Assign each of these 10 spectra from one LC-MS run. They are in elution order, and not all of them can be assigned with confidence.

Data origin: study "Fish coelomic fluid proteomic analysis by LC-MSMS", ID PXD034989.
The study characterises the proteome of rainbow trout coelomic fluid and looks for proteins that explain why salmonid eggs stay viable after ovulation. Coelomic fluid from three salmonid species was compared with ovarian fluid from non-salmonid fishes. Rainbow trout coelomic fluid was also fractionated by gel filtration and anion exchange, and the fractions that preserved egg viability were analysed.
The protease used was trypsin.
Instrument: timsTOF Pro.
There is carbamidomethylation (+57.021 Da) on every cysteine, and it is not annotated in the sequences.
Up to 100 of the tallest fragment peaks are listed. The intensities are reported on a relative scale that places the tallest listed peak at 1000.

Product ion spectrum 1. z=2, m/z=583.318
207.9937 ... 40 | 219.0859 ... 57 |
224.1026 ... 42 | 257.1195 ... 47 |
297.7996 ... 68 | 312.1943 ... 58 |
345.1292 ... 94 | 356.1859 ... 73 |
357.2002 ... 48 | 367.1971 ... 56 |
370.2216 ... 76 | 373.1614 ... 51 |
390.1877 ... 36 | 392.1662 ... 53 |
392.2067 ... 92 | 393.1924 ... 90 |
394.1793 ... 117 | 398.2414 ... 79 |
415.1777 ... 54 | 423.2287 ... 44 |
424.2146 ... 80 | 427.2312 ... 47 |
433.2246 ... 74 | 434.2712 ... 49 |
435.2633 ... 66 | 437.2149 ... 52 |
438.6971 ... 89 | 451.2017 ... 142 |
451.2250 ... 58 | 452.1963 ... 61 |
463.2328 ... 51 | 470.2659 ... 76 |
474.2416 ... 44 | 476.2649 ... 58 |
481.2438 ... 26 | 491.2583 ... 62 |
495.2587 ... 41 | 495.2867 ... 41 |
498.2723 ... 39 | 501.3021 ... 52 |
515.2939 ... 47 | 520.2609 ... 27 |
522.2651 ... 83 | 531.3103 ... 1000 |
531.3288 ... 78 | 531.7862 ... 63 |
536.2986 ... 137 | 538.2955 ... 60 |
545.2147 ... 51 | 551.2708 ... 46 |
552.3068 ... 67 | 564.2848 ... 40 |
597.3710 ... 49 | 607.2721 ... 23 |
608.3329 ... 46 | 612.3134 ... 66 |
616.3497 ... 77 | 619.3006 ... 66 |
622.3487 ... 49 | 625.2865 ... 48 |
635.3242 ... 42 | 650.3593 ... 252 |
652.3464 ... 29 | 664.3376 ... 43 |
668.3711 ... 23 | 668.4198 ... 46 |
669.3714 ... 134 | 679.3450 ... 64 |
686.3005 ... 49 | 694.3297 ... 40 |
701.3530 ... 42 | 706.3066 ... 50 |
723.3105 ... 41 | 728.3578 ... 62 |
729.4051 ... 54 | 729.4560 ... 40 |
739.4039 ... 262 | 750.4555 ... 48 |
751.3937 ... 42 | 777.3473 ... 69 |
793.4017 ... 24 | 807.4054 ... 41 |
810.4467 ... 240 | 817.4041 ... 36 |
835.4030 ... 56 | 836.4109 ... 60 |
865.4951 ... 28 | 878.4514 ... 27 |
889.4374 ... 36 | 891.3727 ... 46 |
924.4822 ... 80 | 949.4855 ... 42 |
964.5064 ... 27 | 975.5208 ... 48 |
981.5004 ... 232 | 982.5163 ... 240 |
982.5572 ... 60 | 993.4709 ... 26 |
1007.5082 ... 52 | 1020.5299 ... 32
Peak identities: 531.3103 is y_5+ | 668.3711 is y_6+ | 739.4039 is y_7+ | 810.4467 is y_8+ | 924.4822 is y_9+ | 981.5004 is y_10+ | 491.2583 is y_10++ | 356.1859 is b_4+ | 427.2312 is b_5+ | 498.2723 is b_6+ | 635.3242 is b_7+ | 650.3593 is y_6-H2O+ | 481.2438 is b_6-NH3+ | 394.1793 is internal NAAH
Call: ALGNAAHPSSIK
Match probability: 0.99

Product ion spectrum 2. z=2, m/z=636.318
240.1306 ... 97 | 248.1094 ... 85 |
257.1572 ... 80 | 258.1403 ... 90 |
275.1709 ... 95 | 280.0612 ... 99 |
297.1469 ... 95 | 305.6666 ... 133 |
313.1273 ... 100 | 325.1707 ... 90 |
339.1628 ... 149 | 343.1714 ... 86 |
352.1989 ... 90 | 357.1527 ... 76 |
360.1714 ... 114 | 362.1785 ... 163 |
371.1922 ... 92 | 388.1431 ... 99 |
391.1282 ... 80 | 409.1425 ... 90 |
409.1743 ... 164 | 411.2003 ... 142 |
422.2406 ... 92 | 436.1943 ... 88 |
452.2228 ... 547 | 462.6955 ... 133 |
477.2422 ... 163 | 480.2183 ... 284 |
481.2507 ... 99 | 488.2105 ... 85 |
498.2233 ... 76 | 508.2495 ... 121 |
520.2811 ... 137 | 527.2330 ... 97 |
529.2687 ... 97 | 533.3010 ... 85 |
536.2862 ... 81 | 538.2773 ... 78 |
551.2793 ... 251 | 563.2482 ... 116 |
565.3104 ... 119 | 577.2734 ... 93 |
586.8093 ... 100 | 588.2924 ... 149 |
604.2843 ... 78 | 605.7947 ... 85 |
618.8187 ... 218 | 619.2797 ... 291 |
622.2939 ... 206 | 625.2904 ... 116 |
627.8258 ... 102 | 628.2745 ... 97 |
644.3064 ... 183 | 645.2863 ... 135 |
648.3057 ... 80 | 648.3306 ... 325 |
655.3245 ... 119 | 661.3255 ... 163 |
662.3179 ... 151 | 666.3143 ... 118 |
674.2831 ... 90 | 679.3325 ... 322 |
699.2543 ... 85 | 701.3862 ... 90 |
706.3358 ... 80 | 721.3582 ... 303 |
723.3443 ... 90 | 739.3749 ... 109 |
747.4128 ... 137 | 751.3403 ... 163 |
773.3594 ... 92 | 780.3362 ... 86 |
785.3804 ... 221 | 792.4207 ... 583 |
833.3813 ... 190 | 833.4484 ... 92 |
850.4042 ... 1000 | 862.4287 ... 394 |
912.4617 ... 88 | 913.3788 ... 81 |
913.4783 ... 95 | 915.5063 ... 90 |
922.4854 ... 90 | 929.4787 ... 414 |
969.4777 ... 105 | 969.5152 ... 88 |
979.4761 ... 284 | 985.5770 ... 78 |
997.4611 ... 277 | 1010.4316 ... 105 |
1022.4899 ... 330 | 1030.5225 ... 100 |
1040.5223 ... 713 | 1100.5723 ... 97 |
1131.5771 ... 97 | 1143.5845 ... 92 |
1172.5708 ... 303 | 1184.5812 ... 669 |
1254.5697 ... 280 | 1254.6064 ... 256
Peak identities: 275.1709 is y_2+ | 422.2406 is y_3+ | 551.2793 is y_4+ | 679.3325 is y_5+ | 792.4207 is y_6+ | 929.4787 is y_7+ | 529.2687 is y_8++ | 1172.5708 is y_9+ | 480.2183 is b_4+ | 721.3582 is b_6+ | 850.4042 is b_7+ | 997.4611 is b_8+ | 257.1572 is y_2-H2O+ | 258.1403 is y_2-NH3+ | 661.3255 is y_5-H2O+ | 662.3179 is y_5-NH3+ | 912.4617 is y_7-NH3+ | 1040.5223 is y_8-NH3+ | 833.3813 is b_7-NH3+ | 979.4761 is b_8-H2O+ | 452.2228 is a_4+ | 969.4777 is a_8+ | 371.1922 is internal LQE | 508.2495 is internal HLQE
Call: VDQHLQEFQK
Match probability: 0.99

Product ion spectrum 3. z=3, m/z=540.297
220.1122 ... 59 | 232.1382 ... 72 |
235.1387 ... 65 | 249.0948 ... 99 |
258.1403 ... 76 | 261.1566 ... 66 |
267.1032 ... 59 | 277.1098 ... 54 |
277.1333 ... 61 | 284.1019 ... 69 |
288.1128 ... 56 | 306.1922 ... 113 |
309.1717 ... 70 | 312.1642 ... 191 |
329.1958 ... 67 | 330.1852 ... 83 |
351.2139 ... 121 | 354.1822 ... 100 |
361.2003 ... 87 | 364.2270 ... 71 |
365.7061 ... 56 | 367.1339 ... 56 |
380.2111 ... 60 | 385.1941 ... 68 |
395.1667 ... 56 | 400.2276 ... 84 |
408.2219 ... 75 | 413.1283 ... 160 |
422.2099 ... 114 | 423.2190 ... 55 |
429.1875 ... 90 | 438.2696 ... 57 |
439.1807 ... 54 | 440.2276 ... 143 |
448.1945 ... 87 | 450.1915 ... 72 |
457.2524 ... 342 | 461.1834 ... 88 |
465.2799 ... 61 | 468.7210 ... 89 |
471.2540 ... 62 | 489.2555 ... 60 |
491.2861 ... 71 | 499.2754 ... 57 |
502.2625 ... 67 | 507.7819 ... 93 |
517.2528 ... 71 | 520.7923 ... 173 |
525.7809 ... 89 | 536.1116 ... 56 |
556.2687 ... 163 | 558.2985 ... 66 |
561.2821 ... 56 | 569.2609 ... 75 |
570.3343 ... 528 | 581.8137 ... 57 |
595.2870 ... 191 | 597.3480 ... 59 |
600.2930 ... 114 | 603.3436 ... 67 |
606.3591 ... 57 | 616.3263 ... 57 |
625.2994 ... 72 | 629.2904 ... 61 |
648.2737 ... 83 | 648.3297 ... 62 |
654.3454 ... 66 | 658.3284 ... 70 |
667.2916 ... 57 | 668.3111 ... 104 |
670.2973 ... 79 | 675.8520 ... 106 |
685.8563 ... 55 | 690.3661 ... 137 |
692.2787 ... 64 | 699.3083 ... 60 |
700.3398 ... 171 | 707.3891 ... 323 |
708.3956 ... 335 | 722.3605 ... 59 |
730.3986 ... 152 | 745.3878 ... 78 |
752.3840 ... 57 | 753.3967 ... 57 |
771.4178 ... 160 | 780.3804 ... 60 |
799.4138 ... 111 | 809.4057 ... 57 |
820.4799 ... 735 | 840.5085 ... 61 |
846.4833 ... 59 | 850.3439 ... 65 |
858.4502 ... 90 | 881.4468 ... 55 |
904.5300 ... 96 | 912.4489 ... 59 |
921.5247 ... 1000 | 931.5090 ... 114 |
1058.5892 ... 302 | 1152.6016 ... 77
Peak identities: 232.1382 is y_2+ | 329.1958 is y_3+ | 457.2524 is y_4+ | 570.3343 is y_5+ | 707.3891 is y_6+ | 820.4799 is y_7+ | 921.5247 is y_8+ | 1058.5892 is y_9+ | 753.3967 is y_13++ | 799.4138 is b_7+ | 581.8137 is b_10++ | 312.1642 is y_3-NH3+ | 440.2276 is y_4-NH3+ | 690.3661 is y_6-NH3+ | 520.7923 is y_9-H2O++ | 685.8563 is b_12-NH3++ | 771.4178 is a_7+ | 429.1875 is internal YQH | 465.2799 is internal TLHL | 489.2555 is internal HTLH
Call: LGVYQHTLHLQPGR
Match probability: 0.99

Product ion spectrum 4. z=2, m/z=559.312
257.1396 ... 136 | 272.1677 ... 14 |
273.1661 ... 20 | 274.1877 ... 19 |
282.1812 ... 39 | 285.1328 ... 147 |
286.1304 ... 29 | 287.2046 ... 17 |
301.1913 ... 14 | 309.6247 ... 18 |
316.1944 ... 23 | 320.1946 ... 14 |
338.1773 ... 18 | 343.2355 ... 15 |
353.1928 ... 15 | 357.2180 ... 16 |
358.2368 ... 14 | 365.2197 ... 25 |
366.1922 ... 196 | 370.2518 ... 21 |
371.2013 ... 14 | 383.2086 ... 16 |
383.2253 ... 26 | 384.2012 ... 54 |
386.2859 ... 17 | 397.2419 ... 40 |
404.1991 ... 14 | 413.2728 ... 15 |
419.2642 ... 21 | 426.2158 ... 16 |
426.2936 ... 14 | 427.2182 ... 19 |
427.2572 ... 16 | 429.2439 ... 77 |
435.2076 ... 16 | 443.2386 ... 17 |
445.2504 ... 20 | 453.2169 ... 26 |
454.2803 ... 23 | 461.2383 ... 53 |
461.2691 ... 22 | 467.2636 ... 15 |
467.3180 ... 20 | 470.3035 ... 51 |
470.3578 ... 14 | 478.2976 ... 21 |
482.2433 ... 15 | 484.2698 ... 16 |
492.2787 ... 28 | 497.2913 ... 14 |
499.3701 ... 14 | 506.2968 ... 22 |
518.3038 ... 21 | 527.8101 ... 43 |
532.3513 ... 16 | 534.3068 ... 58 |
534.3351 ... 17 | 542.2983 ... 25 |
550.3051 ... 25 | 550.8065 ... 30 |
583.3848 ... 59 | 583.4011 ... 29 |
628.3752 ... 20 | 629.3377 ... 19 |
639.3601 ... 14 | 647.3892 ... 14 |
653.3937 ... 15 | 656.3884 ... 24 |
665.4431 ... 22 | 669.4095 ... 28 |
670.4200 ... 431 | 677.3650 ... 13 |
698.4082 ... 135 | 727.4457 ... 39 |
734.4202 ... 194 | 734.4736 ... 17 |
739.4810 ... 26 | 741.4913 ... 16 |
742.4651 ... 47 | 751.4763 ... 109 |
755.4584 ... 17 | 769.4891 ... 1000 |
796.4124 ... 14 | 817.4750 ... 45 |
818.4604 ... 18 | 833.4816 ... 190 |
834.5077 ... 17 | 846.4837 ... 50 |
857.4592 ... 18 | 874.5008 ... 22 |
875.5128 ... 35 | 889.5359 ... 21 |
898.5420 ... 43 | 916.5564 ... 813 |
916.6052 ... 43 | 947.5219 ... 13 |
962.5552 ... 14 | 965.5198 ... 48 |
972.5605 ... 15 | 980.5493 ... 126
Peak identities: 274.1877 is y_2+ | 534.3068 is y_4+ | 647.3892 is y_5+ | 734.4202 is y_6+ | 833.4816 is y_7+ | 980.5493 is y_8+ | 285.1328 is b_2+ | 384.2012 is b_3+ | 404.1991 is y_3-NH3+ | 470.3035 is y_4-CH4SO+ | 670.4200 is y_6-CH4SO+ | 769.4891 is y_7-CH4SO+ | 916.5564 is y_8-CH4SO+ | 962.5552 is y_8-H2O+ | 366.1922 is b_3-H2O+ | 453.2169 is b_4-H2O+ | 257.1396 is a_2+ | 550.3051 is precursor-H2O++ | 550.8065 is precursor-NH3++ | 413.2728 is internal VSLL | 461.2383 is internal SLLM[+15.9949]
Call: HFVSLLM[+15.9949]VR
Match probability: 0.99

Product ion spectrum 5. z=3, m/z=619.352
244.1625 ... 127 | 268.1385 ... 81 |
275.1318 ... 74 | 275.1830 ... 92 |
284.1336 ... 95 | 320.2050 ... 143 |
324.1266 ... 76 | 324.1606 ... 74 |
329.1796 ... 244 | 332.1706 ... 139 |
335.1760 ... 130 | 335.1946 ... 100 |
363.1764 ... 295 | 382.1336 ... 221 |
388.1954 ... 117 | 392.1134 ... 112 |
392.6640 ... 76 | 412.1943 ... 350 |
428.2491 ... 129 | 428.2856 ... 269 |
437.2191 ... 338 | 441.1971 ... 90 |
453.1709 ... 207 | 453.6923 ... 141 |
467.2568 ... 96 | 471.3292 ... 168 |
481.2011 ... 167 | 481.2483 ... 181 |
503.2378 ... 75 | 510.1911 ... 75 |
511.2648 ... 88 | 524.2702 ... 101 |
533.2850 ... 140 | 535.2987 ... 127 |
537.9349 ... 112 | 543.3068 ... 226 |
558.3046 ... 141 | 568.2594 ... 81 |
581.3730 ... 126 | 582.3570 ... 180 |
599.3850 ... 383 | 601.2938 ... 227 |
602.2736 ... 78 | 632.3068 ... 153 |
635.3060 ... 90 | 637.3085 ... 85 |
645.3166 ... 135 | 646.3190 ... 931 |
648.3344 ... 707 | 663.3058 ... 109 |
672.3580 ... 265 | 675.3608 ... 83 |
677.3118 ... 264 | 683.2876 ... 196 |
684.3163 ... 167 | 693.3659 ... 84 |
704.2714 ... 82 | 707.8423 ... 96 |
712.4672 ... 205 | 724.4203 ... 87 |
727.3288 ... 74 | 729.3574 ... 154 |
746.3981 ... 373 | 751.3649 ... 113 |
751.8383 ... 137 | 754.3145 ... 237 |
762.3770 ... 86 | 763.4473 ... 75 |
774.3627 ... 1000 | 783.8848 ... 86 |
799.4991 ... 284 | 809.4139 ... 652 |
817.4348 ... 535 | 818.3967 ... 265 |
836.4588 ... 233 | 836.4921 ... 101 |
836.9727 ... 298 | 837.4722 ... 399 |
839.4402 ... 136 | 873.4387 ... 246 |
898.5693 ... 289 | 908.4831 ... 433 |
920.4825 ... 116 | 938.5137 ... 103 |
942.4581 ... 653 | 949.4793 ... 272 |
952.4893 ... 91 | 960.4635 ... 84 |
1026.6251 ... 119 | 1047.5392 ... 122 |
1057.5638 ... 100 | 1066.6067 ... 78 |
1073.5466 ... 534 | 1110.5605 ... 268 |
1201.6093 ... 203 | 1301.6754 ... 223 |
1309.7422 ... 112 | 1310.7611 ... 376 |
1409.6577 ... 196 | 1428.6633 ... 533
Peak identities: 244.1625 is y_2+ | 471.3292 is y_4+ | 599.3850 is y_5+ | 712.4672 is y_6+ | 799.4991 is y_7+ | 898.5693 is y_8+ | 1026.6251 is y_9+ | 1309.7422 is y_11+ | 836.4588 is y_15++ | 1057.5638 is b_10+ | 693.3659 is b_13++ | 582.3570 is y_5-NH3+
Call: AIPGAHPWQVSIQVKPK
Match probability: 0.90
Probable second peptide in the scan: HLVANNVAMVHEDAPLK/3 at m/z 619.99, with 428.2856 is y_4+ | 535.2987 is b_5+ | 543.3068 is y_5+ | 809.4139 is y_7+ | 908.4831 is y_8+ | 1110.5605 is y_10+

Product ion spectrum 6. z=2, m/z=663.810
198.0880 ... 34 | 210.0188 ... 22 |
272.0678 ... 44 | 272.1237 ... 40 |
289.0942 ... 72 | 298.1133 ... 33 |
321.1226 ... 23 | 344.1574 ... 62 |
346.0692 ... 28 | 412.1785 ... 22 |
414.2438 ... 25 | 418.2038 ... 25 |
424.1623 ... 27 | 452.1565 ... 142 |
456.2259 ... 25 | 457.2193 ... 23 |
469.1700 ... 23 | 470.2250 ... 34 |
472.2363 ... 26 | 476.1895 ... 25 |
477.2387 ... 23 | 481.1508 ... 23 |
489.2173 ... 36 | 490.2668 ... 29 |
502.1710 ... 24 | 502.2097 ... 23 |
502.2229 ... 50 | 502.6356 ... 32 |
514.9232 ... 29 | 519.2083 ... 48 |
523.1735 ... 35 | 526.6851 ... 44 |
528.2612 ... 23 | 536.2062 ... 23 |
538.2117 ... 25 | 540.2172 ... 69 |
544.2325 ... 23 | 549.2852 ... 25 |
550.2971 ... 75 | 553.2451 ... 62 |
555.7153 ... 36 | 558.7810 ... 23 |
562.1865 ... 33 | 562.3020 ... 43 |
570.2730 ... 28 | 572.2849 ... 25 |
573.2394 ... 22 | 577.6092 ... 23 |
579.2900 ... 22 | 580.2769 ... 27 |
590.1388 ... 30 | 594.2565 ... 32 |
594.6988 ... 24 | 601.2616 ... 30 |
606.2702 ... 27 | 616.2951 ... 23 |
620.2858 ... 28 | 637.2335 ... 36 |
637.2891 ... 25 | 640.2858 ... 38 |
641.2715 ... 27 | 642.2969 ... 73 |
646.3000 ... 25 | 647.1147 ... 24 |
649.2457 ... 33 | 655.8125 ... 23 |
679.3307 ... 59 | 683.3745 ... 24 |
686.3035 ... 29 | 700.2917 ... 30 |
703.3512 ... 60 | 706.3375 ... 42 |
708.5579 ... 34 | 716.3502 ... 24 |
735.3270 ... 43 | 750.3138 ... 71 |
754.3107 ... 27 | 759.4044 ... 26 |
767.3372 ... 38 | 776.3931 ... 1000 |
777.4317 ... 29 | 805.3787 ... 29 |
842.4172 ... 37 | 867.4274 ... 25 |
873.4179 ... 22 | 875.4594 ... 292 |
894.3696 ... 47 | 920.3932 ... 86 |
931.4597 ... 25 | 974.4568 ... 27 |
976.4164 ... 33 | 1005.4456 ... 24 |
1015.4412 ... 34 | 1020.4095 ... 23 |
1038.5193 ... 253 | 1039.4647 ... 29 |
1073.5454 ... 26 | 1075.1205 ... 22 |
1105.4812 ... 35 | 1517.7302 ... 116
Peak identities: 550.2971 is y_4+ | 679.3307 is y_5+ | 776.3931 is y_6+ | 875.4594 is y_7+ | 1038.5193 is y_8+ | 289.0942 is b_2+ | 452.1565 is b_3+ | 272.0678 is b_2-NH3+ | 1005.4456 is b_8-H2O+ | 424.1623 is a_3+
Call: CQYVPEVFER
Match probability: 0.99

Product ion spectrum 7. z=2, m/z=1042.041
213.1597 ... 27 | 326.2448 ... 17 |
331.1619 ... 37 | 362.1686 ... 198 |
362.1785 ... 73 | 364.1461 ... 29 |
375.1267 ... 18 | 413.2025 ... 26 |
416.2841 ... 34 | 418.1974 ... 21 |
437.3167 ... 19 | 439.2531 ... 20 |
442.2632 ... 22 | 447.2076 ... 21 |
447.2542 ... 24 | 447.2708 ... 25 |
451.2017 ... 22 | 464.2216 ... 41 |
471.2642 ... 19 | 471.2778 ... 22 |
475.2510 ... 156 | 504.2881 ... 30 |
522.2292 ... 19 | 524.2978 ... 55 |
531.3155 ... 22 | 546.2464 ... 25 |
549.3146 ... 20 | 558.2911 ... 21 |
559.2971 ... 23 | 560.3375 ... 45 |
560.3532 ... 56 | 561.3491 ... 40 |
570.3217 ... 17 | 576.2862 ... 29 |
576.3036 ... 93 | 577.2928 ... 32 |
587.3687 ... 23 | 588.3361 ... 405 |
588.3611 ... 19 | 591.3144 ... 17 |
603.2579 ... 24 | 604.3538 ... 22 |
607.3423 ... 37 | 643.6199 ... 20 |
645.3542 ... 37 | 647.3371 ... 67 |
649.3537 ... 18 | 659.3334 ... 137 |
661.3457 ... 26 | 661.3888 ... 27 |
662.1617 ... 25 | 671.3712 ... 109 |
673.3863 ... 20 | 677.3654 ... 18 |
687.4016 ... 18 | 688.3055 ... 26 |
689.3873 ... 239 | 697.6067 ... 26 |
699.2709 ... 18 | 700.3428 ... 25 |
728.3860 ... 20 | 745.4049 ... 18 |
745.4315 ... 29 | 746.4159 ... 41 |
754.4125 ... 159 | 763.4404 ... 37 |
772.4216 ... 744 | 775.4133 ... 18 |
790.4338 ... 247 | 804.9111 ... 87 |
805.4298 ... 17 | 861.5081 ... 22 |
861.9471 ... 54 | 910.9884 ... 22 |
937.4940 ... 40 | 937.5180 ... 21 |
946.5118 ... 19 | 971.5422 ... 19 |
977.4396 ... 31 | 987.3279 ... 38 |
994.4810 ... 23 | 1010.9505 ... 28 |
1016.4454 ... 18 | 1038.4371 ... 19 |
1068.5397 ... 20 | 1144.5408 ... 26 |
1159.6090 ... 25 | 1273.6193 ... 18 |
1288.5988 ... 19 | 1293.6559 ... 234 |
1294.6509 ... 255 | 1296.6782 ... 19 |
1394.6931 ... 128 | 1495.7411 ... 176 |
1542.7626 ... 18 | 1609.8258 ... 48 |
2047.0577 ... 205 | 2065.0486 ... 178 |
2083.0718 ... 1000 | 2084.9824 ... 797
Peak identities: 416.2841 is y_4+ | 531.3155 is y_5+ | 687.4016 is y_7+ | 937.4940 is y_9+ | 1068.5397 is y_10+ | 1293.6559 is y_12+ | 647.3371 is y_12++ | 1394.6931 is y_13+ | 804.9111 is y_15++ | 910.9884 is y_17++ | 362.1686 is b_3+ | 475.2510 is b_4+ | 588.3361 is b_5+ | 689.3873 is b_6+ | 790.4338 is b_7+ | 1495.7411 is b_13+ | 570.3217 is b_5-H2O+ | 671.3712 is b_6-H2O+ | 772.4216 is b_7-H2O+ | 560.3375 is a_5+ | 661.3888 is a_6+ | 2083.0718 is precursor+ | 326.2448 is internal VIL | 1294.6509 is y_12+ M+1
Call: FDVILTTPQMYSVGDVGLK
Match probability: 0.99

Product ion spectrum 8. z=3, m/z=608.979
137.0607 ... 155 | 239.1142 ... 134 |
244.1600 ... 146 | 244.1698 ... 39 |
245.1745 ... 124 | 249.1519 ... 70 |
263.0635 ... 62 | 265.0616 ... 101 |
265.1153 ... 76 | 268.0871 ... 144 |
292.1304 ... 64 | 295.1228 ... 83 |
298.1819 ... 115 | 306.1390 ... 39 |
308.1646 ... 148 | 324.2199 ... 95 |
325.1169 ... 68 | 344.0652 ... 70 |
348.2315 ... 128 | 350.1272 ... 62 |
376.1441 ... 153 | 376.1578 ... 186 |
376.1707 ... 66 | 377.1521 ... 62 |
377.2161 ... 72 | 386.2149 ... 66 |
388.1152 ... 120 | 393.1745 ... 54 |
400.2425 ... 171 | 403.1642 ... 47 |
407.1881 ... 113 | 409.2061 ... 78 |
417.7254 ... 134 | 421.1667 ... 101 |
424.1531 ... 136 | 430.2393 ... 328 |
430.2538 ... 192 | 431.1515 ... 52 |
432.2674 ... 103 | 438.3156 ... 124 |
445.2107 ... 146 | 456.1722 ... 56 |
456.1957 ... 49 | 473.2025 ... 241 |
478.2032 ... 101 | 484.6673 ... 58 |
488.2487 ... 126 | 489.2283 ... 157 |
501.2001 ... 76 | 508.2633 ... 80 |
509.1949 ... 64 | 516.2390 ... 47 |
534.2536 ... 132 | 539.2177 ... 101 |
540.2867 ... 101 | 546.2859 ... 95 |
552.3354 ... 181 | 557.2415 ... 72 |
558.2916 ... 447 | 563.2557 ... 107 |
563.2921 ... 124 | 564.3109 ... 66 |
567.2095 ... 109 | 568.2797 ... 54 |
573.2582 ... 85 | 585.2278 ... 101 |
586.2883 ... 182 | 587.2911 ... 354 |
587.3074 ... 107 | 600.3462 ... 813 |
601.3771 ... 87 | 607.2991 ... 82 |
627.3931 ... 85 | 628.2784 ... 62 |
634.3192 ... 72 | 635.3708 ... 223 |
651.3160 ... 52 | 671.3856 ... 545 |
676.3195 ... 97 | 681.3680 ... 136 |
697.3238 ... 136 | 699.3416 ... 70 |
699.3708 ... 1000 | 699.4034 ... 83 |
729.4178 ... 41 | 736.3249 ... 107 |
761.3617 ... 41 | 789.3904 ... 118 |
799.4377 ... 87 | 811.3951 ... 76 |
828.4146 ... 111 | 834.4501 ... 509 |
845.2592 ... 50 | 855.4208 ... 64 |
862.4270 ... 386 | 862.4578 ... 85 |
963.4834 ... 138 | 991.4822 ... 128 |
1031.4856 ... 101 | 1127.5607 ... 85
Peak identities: 244.1698 is y_2+ | 430.2393 is y_3+ | 600.3462 is y_5+ | 671.3856 is y_6+ | 834.4501 is y_7+ | 417.7254 is y_7++ | 963.4834 is y_8+ | 376.1578 is b_3+ | 473.2025 is b_4+ | 586.2883 is b_5+ | 699.3708 is b_6+ | 862.4270 is b_7+ | 991.4822 is b_8+ | 409.2061 is y_7-NH3++ | 568.2797 is b_5-H2O+ | 635.3708 is b_6-CH4SO+ | 681.3680 is b_6-H2O+ | 445.2107 is a_4+ | 558.2916 is a_5+ | 421.1667 is internal EYAG | 456.1722 is internal YEY
Call: LM[+15.9949]DPLIYEYAGIWPK
Match probability: 0.98

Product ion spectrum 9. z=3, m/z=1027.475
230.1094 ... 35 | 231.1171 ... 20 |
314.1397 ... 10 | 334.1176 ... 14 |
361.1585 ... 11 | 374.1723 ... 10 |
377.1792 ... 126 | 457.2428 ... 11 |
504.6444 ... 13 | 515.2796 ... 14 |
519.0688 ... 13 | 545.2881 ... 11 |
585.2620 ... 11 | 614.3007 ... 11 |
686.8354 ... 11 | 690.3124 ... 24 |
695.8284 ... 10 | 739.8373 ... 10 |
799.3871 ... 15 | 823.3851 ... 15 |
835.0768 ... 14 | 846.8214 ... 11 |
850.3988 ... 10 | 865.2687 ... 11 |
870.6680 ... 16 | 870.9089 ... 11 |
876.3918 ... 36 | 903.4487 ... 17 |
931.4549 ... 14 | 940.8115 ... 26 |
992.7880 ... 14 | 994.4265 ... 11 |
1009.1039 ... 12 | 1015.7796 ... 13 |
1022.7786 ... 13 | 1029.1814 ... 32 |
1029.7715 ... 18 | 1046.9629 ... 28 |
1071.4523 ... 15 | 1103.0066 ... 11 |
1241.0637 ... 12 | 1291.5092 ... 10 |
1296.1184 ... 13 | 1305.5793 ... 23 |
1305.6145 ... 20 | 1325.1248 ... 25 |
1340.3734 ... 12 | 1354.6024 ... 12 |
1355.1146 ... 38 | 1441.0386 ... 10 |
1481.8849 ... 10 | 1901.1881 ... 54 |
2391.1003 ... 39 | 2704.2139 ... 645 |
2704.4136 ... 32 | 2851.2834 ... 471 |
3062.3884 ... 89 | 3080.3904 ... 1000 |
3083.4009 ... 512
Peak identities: 545.2881 is y_5+ | 1103.0066 is y_18++ | 2391.1003 is y_19+ | 2851.2834 is y_23+ | 230.1094 is b_2+ | 377.1792 is b_3+ | 690.3124 is b_6+ | 876.3918 is b_7+ | 2704.2139 is b_22+ | 585.2620 is b_5-H2O+ | 3080.3904 is precursor+ | 374.1723 is internal FPE
Call: TQFPESWLWEEIDLCDKCPTPATEK
Match probability: 0.90

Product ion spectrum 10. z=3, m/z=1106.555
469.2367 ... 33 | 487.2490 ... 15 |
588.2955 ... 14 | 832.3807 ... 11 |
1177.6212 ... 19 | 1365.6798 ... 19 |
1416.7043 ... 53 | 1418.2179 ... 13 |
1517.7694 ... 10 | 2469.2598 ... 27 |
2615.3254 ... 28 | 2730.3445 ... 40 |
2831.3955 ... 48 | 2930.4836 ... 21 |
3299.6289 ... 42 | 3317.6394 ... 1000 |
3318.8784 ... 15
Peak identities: 2615.3254 is y_25+ | 2730.3445 is y_26+ | 1365.6798 is y_26++ | 2831.3955 is y_27+ | 2930.4836 is y_28+ | 487.2490 is b_6+ | 588.2955 is b_7+ | 469.2367 is b_6-H2O+ | 832.3807 is b_9-H2O+ | 3317.6394 is precursor+
Call: GTGATVTDFDGDGLLDLLVAHGESASQPISVFK
Match probability: 0.60